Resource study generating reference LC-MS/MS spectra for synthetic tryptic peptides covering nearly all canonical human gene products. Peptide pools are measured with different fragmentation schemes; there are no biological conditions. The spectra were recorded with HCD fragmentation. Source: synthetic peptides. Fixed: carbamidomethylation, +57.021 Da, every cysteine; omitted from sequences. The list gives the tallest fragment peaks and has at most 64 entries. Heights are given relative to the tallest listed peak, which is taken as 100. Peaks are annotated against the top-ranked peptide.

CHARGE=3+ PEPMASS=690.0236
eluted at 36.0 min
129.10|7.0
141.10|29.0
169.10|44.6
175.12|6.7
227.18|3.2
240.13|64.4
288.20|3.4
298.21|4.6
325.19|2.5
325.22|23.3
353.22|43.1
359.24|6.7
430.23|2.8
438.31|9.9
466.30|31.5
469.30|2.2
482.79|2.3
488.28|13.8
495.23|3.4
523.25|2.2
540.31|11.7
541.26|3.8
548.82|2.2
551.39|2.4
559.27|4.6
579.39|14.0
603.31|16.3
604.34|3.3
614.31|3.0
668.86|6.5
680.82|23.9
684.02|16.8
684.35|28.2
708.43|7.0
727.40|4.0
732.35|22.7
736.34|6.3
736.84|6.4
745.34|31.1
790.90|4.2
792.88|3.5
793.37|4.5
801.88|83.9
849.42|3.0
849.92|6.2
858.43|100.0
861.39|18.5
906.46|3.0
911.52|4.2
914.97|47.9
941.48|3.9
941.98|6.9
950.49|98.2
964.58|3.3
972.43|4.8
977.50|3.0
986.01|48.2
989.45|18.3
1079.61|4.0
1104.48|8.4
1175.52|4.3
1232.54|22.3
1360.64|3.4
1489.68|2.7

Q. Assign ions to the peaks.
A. a2 = 141.10; b2 = 169.10; y1 = 175.12; int. LL = 227.18; b3 = 240.13; y2 = 288.20; int. ALL = 298.21; a4 = 325.22; b4 = 353.22; y3 = 359.24; a5 = 438.31; b5 = 466.30; int. LLLE = 469.30; b10²⁺ = 482.79; y4 = 488.28; y8²⁺ = 495.23; b11²⁺ = 540.31; a6 = 551.39; b6 = 579.39; y5 = 603.31; b12²⁺ = 604.34; b13²⁺ = 668.86; y12²⁺ = 680.82; parent-H2O³⁺ = 684.02; parent-NH3³⁺ = 684.35; b7 = 708.43; y6 = 732.35; y13-H2O²⁺ = 736.34; y13-NH3²⁺ = 736.84; y13²⁺ = 745.34; b15²⁺ = 790.90; y14-H2O²⁺ = 792.88; y14-NH3²⁺ = 793.37; y14²⁺ = 801.88; y15-H2O²⁺ = 849.42; y15-NH3²⁺ = 849.92; y15²⁺ = 858.43; y7 = 861.39; y16-NH3²⁺ = 906.46; y16²⁺ = 914.97; y17-H2O²⁺ = 941.48; y17-NH3²⁺ = 941.98; y17²⁺ = 950.49; b10 = 964.58; y8-NH3 = 972.43; y18-NH3²⁺ = 977.50; y18²⁺ = 986.01; y8 = 989.45; b11 = 1079.61; y9 = 1104.48; y10 = 1175.52; y11 = 1232.54; y12 = 1360.64; y13 = 1489.68

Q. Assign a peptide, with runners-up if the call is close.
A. PAALLLEKGADQEEDEALR (very strong, 99%)

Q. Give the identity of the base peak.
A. m/z 858.43 corresponds to y15²⁺, i.e. the last 15 residues (LLEKGADQEEDEALR), charge 2+.

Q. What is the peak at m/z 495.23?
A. Peak m/z 495.23 -> y8²⁺: the last 8 residues (QEEDEALR), charge 2+.

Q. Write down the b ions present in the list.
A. b2, b3, b4, b5, b6, b7, b10, b11, b12, b13 and b15.

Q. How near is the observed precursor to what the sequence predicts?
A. The calculated m/z is 690.0234, so the error is +0.3 ppm.